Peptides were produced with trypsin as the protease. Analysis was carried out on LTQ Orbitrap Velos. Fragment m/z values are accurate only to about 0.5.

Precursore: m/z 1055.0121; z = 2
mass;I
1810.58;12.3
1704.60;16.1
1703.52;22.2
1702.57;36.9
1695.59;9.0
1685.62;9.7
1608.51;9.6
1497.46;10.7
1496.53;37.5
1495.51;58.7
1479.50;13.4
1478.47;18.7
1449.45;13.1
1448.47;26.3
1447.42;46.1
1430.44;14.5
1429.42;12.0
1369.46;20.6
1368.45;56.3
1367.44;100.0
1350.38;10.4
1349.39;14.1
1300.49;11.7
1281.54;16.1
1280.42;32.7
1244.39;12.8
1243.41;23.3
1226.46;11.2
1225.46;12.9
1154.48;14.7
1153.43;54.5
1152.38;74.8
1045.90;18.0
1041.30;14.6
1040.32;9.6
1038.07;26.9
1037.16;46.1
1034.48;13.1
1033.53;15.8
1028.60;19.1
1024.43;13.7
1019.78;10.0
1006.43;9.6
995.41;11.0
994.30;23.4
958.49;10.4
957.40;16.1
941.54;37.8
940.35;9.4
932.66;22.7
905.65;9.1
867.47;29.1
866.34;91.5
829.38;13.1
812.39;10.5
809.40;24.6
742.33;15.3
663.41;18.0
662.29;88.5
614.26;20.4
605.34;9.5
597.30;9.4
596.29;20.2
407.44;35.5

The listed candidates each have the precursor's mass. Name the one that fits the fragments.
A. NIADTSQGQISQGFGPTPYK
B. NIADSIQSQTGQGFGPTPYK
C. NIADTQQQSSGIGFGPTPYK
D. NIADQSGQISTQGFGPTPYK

B
The matched b and y ions number 15 for A, 23 for B, 13 for C and 14 for D.

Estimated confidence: almost certain, 99%
Identified fragments: y(13) at 1367.44; y(8) at 866.34; y(6) at 662.29; y(11) at 1152.38; y(14) at 1495.51; y(13)+i at 1368.45; y(11)+i at 1153.43; b(14) at 1447.42; y(18)^2 at 941.54; y(14)+i at 1496.53; b(17) at 1702.57; y(12) at 1280.42; y(8)+i at 867.47; b(14)+i at 1448.47; y(7) at 809.40; y(9) at 994.30; b(12) at 1243.41; b(17)+i at 1703.52; b(6) at 614.26; b(6)-H2O at 596.29; y(14)-NH3 at 1478.47; y(6)+i at 663.41; prec-H2O^2 at 1045.90; b(9) at 957.40; y(12)+i at 1281.54; b(7) at 742.33; b(10)-NH3 at 1041.30; b(14)-NH3 at 1430.44; y(13)-H2O at 1349.39; y(14)-NH3+i at 1479.50; b(8) at 829.38; b(12)-H2O at 1225.46; b(12)+i at 1244.39; y(17) at 1810.58; b(14)-H2O at 1429.42; b(13) at 1300.49; b(12)-H2O+i at 1226.46; y(9)+i at 995.41; b(8)-NH3 at 812.39; b(9)+i at 958.49; y(13)-H2O+i at 1350.38; b(17)-NH3 at 1685.62; y(15) at 1608.51; b(10)-H2O at 1040.32; y(5) at 605.34; b(9)-NH3 at 940.35; b(6)-H2O+i at 597.30; y(16) at 1695.59